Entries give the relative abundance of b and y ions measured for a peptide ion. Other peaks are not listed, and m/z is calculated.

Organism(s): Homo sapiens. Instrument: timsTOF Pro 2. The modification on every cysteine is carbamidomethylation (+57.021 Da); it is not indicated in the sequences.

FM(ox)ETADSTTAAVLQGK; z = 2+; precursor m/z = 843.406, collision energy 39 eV
295.111=45 "b2" / 332.193=17 "y3" / 424.154=100 "b3" / 445.277=45 "y4"
525.201=43 "b4" / 544.345=17 "y5" / 615.382=17 "y6" / 975.547=17 "y10"
1090.574=90 "y11" / 1161.611=47 "y12" / 1391.701=78 "y14"

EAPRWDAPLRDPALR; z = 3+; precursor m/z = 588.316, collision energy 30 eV
413.696=15 "b7++" / 454.241=15 "b4" / 456.293=94 "y4" / 469.283=41 "y8++"
504.801=100 "y9++" / 571.320=8 "y5" / 654.328=48 "b11++" / 655.354=18 "y11++"
738.373=33 "b13++" / 755.347=56 "b6" / 781.931=21 "y13++" / 794.915=20 "b14++"
826.384=4 "b7"

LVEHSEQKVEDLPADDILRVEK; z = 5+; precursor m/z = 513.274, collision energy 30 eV
342.202=88 "b3" / 348.172=31 "b6++" / 375.224=100 "y3" / 436.764=52 "y7++"
494.277=98 "y8++" / 529.796=96 "y9++" / 578.322=56 "y10++" / 644.409=27 "y5"
692.378=61 "y12++" / 695.336=35 "b6" / 757.493=15 "y6" / 823.394=67 "b7"
872.520=48 "y7" / 987.547=32 "y8" / 1050.558=16 "b9" / 1058.584=54 "y9"
1094.566=74 "b19++" / 1512.790=50 "y13"

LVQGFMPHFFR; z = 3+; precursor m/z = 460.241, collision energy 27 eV
213.160=10 "b2" / 303.661=28 "y4++" / 322.187=14 "y2" / 341.218=6 "b3"
352.187=25 "y5++" / 417.708=14 "y6++" / 469.256=72 "y3" / 519.753=14 "y8++"
529.268=16 "b9++" / 583.782=6 "y9++" / 606.315=38 "y4" / 703.367=100 "y5"
834.408=20 "y6" / 981.476=6 "y7" / 1038.498=2 "y8"

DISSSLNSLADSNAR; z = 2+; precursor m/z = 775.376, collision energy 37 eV
316.150=17 "b3" / 360.199=14 "y3" / 447.231=51 "y4" / 490.214=65 "b5"
562.258=46 "y5" / 603.298=64 "b6" / 633.295=94 "y6" / 746.379=49 "y7"
804.373=32 "b8" / 833.411=14 "y8" / 947.454=71 "y9" / 1060.538=40 "y10"
1147.570=14 "y11" / 1234.602=100 "y12" / 1321.634=14 "y13"

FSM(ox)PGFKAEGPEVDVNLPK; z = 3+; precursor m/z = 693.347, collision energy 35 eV
235.108=48 "b2" / 244.166=74 "y2" / 382.143=71 "b3" / 471.293=43 "y4"
505.779=78 "y9++" / 570.361=97 "y5" / 634.330=45 "y12++" / 683.286=17 "b6"
685.388=97 "y6" / 698.378=47 "y13++" / 784.456=21 "y7" / 800.422=19 "y15++"
848.949=100 "y16++" / 913.499=67 "y8" / 965.983=47 "y18++" / 1010.552=43 "y9"
1011.460=62 "b9" / 1067.573=41 "y10" / 1068.482=88 "b10" / 1196.616=22 "y11"
1267.653=48 "y12" / 1542.816=55 "y14"

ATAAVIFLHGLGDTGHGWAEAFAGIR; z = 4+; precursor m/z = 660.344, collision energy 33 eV
244.129=46 "b3" / 315.166=34 "b4" / 345.224=55 "y3" / 414.235=52 "b5"
416.262=13 "y4" / 462.769=28 "b9++" / 563.330=40 "y5" / 607.807=31 "y11++"
634.367=57 "y6" / 636.318=10 "y12++" / 686.841=48 "y13++" / 763.410=37 "y7"
772.866=74 "y15++" / 834.447=10 "y8" / 857.918=75 "y17++" / 926.448=21 "y18++"
1020.526=26 "y9" / 1056.524=39 "y20++" / 1077.548=100 "y10" / 1094.636=56 "b11"
1113.066=11 "y21++" / 1162.600=22 "y22++" / 1214.607=23 "y11" / 1372.676=35 "y13"
1544.724=36 "y15"

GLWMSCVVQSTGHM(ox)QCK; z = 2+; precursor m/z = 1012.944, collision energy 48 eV
357.192=43 "b3" / 435.202=18 "y3" / 582.237=42 "y4" / 719.296=34 "y5"
776.318=91 "y6" / 834.364=16 "b7" / 877.365=100 "y7" / 964.398=60 "y8"
1092.456=15 "y9" / 1290.593=72 "y11" / 1443.651=15 "b13"

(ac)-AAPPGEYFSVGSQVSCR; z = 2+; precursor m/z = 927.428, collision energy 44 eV
335.150=35 "y2" / 422.182=68 "y3" / 521.250=58 "y4" / 565.262=53 "b6"
649.309=13 "y5" / 736.341=39 "y6" / 793.362=100 "y7" / 892.431=13 "y8"
979.463=54 "y9" / 1126.531=13 "y10" / 1289.594=53 "y11" / 1418.637=13 "y12"
1475.658=49 "y13" / 1572.711=13 "y14"

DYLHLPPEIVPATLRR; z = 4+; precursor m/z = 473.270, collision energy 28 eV
331.220=32 "y2" / 357.224=83 "y6++" / 370.192=48 "b6++" / 406.759=100 "y7++"
444.304=41 "y3" / 463.301=29 "y8++" / 527.822=27 "y9++" / 529.241=41 "b4"
576.348=98 "y10++" / 624.875=38 "y11++" / 642.325=52 "b5" / 713.442=10 "y6"
739.377=48 "b6" / 1078.557=28 "b9"

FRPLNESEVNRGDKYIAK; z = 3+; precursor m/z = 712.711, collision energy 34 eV
304.177=86 "b2" / 331.234=33 "y3" / 475.775=69 "y8++" / 514.314=14 "b4"
582.330=100 "y10++" / 622.392=70 "y5" / 628.357=34 "b5" / 671.847=81 "b11++"
757.399=73 "b6" / 757.871=47 "b13++" / 821.918=36 "b14++" / 844.431=14 "b7"
903.450=19 "b15++" / 959.992=51 "b16++" / 973.474=57 "b8" / 995.511=14 "b17++"
1622.813=70 "y14"

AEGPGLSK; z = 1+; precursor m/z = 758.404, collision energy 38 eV
234.145=41 "y2" / 347.229=20 "y3" / 355.161=10 "b4" / 404.250=31 "y4"
412.183=6 "b5" / 501.303=50 "y5" / 525.267=42 "b6" / 558.325=100 "y6"
612.299=27 "b7" / 687.367=28 "y7"